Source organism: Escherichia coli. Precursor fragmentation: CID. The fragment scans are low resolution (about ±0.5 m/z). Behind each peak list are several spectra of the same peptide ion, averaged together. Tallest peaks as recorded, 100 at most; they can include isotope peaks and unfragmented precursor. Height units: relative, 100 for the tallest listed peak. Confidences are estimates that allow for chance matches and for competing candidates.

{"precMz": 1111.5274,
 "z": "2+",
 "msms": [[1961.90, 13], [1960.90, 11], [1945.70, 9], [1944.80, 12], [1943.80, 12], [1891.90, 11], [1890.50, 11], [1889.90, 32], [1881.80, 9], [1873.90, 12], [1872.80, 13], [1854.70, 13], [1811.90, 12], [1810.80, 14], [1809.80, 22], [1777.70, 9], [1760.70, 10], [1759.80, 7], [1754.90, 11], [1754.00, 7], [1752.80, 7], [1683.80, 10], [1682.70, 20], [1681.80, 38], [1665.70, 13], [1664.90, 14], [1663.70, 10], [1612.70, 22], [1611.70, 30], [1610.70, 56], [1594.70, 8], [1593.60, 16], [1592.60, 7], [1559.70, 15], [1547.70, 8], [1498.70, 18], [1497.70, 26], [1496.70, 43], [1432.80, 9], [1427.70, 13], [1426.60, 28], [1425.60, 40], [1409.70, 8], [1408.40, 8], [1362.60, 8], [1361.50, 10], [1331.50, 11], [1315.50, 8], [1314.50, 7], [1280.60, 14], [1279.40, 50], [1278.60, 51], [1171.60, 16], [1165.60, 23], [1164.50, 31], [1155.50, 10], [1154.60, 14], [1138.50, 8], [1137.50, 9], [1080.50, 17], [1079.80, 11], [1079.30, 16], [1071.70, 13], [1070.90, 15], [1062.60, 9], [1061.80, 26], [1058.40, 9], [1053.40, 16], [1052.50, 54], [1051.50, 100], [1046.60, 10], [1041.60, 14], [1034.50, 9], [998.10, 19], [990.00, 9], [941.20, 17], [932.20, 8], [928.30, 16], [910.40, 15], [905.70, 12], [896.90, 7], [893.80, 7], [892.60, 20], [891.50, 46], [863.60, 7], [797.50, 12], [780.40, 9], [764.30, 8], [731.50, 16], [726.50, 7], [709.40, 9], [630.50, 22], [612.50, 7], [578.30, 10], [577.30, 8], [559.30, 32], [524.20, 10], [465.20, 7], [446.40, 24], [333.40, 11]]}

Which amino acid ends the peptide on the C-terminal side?
R, arginine.

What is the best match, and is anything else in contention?
INNAGAANAM[+15.9949]NLC[+57.0215]C[+57.0215]TALLASR
Assignment confidence: 99%

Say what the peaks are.
y9 at 1051.50 | y14 at 1610.70 | y9 M+1 at 1052.50 | y11 at 1278.60 | y11 M+1 at 1279.40 | y8 at 891.50 | y13 at 1496.70 | y12 at 1425.60 | y15 at 1681.80 | b18 at 1889.90 | y5 at 559.30 | y10 at 1164.50 | y14 M+1 at 1611.70 | y12 M+1 at 1426.60 | y13 M+1 at 1497.70 | y4 at 446.40 | y10 M+1 at 1165.60 | y17 at 1809.80 | y6 at 630.50 | y8 M+1 at 892.60 | y15 M+1 at 1682.70 | y19²⁺ at 998.10 | y18²⁺ at 941.20 | y7 at 731.50 | b12 at 1171.60 | y17 M+1 at 1810.80 | b12-NH3 at 1154.60 | b18-NH3 at 1872.80 | b19 M+1 at 1961.90 | b18-NH3 M+1 at 1873.90 | b19-NH3 M+1 at 1944.80 | b9 at 797.50 | b19-NH3 at 1943.80 | y17²⁺ at 905.70 | b19 at 1960.90 | b13 at 1331.50 | b6-NH3 at 524.20 | b17-NH3 M+1 at 1760.70 | b12-NH3 M+1 at 1155.50 | b16 at 1663.70 | b9-NH3 at 780.40 | y9-NH3 at 1034.50 | b8-NH3 at 709.40 | b11 at 1058.40 | y16 at 1752.80 | b15 at 1592.60 | b17-NH3 at 1759.80 | b8 at 726.50 | y16 M+1 at 1754.00 | b13-NH3 at 1314.50